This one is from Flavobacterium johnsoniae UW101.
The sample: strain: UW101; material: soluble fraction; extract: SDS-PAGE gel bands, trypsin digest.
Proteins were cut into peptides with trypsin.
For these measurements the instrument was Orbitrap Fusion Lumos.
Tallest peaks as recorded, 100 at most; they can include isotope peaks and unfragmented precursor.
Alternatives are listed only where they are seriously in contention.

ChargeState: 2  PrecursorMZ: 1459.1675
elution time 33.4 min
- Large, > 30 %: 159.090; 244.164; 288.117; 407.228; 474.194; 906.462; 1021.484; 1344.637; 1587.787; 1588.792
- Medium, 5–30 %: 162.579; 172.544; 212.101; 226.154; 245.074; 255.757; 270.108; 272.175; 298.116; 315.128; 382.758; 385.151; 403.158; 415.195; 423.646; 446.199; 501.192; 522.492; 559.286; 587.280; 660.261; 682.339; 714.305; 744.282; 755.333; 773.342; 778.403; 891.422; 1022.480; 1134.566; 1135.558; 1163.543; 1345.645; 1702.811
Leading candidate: ASEWIDAENAQDPNIELDQNKEYPK (confidence 99%)
PTMs: none; Elemental formula: C126H189N33O47; Monoisotopic mass: 2916.3414 Da; Explained intensity: 74%; Bond coverage: 12 of 24
Peaks accounted for: y(13) (1587.787); y(2) (244.164); y(13) 13C (1588.792); b(3) (288.117); b(4) (474.194); immonium W (159.090); y(3) (407.228); y(7) (906.462); y(8) (1021.484); a(4) (446.199); b(3)-H2O (270.108); y(6) (778.403); b(5) (587.280); y(9) (1134.566); y(14) (1702.811); internal PNIELD (682.339); y(2)-H2O (226.154); internal SEW (403.158); a(5) (559.286); internal WID (415.195); internal PN (212.101); internal AEN (315.128); b(7) (773.342); b(7)-H2O (755.333); internal SEW-H2O (385.151); y(8) 13C (1022.480)